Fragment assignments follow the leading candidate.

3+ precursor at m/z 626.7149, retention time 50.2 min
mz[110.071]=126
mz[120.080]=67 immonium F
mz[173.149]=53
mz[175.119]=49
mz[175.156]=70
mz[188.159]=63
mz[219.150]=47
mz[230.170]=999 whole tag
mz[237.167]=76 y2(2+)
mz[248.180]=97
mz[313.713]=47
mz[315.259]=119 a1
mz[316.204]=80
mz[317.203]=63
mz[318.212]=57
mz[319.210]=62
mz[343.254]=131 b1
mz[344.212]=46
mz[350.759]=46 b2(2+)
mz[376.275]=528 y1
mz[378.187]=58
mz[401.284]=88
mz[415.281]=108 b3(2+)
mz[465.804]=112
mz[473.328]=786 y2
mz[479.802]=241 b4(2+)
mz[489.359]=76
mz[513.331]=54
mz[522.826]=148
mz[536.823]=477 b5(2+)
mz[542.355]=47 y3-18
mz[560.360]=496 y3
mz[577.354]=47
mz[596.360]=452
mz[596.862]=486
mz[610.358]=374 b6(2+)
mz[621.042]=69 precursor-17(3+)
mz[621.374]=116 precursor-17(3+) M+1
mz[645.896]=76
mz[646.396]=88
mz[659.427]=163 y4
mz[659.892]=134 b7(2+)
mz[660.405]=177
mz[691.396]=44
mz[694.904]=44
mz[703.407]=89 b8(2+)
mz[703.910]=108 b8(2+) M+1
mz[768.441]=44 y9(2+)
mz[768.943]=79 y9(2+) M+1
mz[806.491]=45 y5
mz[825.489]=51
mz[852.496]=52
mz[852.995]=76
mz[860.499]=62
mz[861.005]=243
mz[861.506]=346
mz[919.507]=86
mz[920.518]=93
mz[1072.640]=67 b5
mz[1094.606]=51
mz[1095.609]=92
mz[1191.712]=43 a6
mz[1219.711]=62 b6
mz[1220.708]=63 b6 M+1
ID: (tmt)-IK(tmt)EENFVSPK(tmt)
Reliability: almost certain, 99%
PTMs: a TMT 6/10/11-plex tag on the N-terminus, a TMT 6/10/11-plex tag on K2 and a TMT 6/10/11-plex tag on K10
Elemental formula: C78[13C]12H147N16[15N]3O23
Explained intensity: 58%
Bond coverage: 9 of 9
Order not fixed by the main ion series: none

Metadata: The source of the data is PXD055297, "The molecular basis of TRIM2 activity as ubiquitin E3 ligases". Species in the dataset: Homo sapiens and Mus musculus. Recorded for this sample: method: TMT isobaric labelling, high pH reversed-phase fractionation, nanoLC-MS/MS DDA; fraction: fraction 3. Digestion was done with trypsin. The data were collected using HCD fragmentation.